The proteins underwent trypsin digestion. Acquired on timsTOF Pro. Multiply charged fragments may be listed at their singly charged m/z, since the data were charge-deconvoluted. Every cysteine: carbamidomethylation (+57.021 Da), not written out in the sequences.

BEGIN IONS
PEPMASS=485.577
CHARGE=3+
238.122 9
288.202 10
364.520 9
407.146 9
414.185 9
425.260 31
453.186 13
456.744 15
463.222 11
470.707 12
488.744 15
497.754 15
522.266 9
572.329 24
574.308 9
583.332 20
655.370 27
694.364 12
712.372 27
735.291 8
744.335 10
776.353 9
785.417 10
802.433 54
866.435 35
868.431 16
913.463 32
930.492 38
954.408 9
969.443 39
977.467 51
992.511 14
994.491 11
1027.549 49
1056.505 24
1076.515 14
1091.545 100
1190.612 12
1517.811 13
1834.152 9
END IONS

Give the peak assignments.
288.202 [y2] | 364.520 [y8^3+] | 425.260 [y3] | 497.754 [y7^2+] | 572.329 [y4] | 655.370 [y5-CH4SO] | 802.433 [y6-CH4SO] | 866.435 [y6] | 930.492 [y7-CH4SO] | 977.467 [y7-NH3] | 994.491 [y7] | 1027.549 [y8-CH4SO] | 1091.545 [y8] | 1190.612 [y9-CH4SO]

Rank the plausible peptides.
SLYPQFM(ox)FHLR - almost certain, 99%